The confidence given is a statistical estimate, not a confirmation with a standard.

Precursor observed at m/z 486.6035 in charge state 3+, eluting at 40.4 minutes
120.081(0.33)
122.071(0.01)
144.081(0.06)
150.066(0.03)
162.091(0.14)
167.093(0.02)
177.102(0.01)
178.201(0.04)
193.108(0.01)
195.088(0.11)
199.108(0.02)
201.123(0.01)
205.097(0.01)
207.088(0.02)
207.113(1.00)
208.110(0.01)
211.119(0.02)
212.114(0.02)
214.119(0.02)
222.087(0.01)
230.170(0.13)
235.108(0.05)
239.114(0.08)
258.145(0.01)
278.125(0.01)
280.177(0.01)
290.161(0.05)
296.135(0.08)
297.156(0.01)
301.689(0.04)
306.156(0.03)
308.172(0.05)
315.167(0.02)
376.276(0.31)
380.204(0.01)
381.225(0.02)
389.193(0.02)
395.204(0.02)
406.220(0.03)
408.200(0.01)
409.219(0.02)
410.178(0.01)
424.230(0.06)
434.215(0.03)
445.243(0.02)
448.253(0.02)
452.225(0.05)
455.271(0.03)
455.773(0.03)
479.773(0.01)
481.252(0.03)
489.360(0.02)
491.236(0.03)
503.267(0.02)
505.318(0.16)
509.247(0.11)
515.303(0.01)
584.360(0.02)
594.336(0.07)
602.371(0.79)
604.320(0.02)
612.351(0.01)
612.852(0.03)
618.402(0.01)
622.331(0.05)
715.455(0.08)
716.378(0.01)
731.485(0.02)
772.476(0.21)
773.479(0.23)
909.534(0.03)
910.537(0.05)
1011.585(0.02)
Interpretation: SFGGVTHGLPEK(tmt)
Estimated probability: 0.99
Mods: a TMT 6/10/11-plex tag on K12 | Chemical formula: C63[13C]4H105N16[15N]O19 | Theoretical neutral mass: 1456.7877 Da | Share of listed intensity explained: 71% | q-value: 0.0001 | From protein: Very long-chain specific acyl-CoA dehydrogenase, mitochondrial (Acadvl, P50544) | Position in protein: 288-299 | Organism: Mus musculus
Peaks accounted for: [(207.113, "a2"), (602.371, "y3"), (120.081, "F immonium"), (376.276, "y1"), (772.476, "y5"), (505.318, "y2"), (230.170, "tag ion"), (195.088, "HG internal"), (296.135, "THG internal"), (715.455, "y4"), (239.114, "TH internal"), (235.108, "b2"), (308.172, "HGL internal"), (301.689, "y3^2+"), (455.773, "y6^2+ M+1"), (909.534, "y6"), (455.271, "y6^2+"), (409.219, "THGL internal"), (211.119, "TH-CO internal"), (214.119, "GGV internal"), (167.093, "HG-CO internal"), (315.167, "GGVT internal"), (584.360, "y3-H2O"), (395.204, "GVTH internal"), (612.351, "y10^2+"), (177.102, "FG-CO internal"), (201.123, "VT internal"), (278.125, "THG-H2O internal"), (258.145, "GVT internal"), (205.097, "FG internal")]

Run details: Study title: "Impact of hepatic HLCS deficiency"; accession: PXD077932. Organism: Mus musculus. Cleavage enzyme: trypsin. Run on Orbitrap Fusion Lumos, fragmented with HCD.